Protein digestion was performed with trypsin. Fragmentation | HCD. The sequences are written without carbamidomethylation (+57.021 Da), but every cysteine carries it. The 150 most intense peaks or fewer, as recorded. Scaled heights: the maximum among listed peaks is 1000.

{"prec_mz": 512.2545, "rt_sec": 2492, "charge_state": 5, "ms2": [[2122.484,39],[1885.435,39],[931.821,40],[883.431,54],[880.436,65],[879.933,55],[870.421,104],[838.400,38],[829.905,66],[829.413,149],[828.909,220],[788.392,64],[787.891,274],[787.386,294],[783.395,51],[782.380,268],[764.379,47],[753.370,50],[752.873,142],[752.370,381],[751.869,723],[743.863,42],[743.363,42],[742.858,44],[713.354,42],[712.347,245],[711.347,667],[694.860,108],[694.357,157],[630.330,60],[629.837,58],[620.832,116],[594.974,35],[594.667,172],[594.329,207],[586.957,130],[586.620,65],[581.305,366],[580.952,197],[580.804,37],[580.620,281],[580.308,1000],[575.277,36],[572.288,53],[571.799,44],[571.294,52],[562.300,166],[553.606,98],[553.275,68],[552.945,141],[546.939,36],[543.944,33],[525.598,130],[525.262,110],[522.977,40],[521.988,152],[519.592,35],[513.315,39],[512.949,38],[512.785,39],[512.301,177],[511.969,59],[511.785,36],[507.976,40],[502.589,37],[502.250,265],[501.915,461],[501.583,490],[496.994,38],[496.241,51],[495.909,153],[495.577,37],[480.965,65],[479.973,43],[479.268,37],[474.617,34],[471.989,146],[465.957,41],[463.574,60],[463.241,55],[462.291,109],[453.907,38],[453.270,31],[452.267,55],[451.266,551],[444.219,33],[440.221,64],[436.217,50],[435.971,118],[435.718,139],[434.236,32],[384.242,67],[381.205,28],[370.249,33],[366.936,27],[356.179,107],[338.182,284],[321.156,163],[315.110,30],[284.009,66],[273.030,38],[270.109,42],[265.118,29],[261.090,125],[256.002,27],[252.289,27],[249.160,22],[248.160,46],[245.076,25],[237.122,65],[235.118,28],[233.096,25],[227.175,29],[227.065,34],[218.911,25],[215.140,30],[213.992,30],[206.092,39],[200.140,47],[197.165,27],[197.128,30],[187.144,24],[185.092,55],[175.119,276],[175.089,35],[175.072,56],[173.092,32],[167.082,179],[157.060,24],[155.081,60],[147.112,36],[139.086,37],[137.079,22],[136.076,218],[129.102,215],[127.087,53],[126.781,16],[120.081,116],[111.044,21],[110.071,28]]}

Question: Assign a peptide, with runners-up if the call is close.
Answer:
#1 KIQVGQHGHSSVEDATTAMELYR (confident)

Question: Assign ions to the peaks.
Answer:
580.31 → y4
751.87 → b14^2+
711.35 → y5
451.27 → y3
501.58 → b14^3+
501.92 → b14^3+ isotope
752.37 → b14^2+ isotope
787.39 → b15^2+
338.18 → y2
175.12 → y1
787.89 → b15^2+ isotope
782.38 → y6
502.25 → b14^3+ 2nd isotope
712.35 → y5 isotope
828.91 → b16-H2O^2+
136.08 → immonium Y
562.30 → y4-H2O
321.16 → y2-NH3
694.36 → b13^2+
829.41 → b16-H2O^2+ isotope
752.87 → b14^2+ 2nd isotope
525.60 → b15^3+ isotope
261.09 → internal-ME
620.83 → b12-H2O^2+
525.26 → b15^3+
694.86 → b13^2+ isotope
356.18 → y5^2+
880.44 → b17-NH3^2+ isotope
788.39 → b15^2+ 2nd isotope
155.08 → internal-AT-H2O
463.57 → b13^3+ isotope
629.84 → b12^2+
175.07 → internal-SS
452.27 → y3 isotope
879.93 → b17-NH3^2+
463.24 → b13^3+
883.43 → y7
571.29 → b11-H2O^2+
753.37 → b14^2+ 3rd isotope
764.38 → y6-H2O
571.80 → b11-H2O^2+ isotope
742.86 → b14-H2O^2+
743.36 → b14-H2O^2+ isotope
743.86 → b14-H2O^2+ 2nd isotope
713.35 → y5 2nd isotope
502.59 → b14^3+ 3rd isotope
227.07 → internal-ED-H2O
370.25 → b3
434.24 → y3-NH3
173.09 → internal-AT
453.27 → y3 2nd isotope
110.07 → immonium H
245.08 → internal-ED
233.10 → internal-ME-CO
157.06 → internal-SS-H2O
137.08 → immonium Y isotope